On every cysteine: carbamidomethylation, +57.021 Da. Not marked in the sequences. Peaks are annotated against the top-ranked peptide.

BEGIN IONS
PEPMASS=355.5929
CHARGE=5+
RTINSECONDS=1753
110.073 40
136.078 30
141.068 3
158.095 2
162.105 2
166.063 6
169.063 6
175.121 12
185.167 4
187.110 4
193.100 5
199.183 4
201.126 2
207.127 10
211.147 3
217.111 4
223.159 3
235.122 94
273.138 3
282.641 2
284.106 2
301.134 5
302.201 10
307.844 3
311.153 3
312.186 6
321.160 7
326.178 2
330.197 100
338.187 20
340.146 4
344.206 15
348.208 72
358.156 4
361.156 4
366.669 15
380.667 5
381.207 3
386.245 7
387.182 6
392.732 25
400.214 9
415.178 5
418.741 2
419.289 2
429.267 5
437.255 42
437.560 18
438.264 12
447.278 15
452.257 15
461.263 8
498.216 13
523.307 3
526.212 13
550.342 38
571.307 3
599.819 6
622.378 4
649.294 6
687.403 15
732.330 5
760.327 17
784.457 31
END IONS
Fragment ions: 110.073 = imm(H), 136.078 = imm(Y), 158.095 = y1-NH3, 175.121 = y1, 207.127 = a2, 211.147 = internal PL, 217.111 = b2-H2O, 235.122 = b2, 273.138 = internal YH-CO, 301.134 = internal YH, 307.844 = y7³⁺, 321.160 = y2-NH3, 330.197 = b3-H2O, 338.187 = y2, 344.206 = y5²⁺, 348.208 = b3, 358.156 = internal GYH, 381.207 = y9³⁺, 392.732 = y6²⁺, 400.214 = y10³⁺, 415.178 = internal GGYH, 429.267 = b4-H2O, 437.255 = y3, 447.278 = b4, 461.263 = y7²⁺, 550.342 = y4, 571.307 = y9²⁺, 599.819 = y10²⁺, 687.403 = y5, 784.457 = y6
Call: HPLVEGGYHPHIVYR
Match confidence: very high
Modified residues: none
Calculated monoisotopic mass: 1772.9111 Da
Precursor mass error: +9.6 ppm
Cleavages seen: 12 of 14
Protein: A disintegrin and metalloproteinase with thrombospondin motifs 12 (ADAMTS12, P58397)
Species: Homo sapiens
Stretches of unproven order: H1-P2, G7-Y8

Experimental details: The sample analysed here came from Homo sapiens. Digestion: trypsin. Precursor fragmentation: HCD.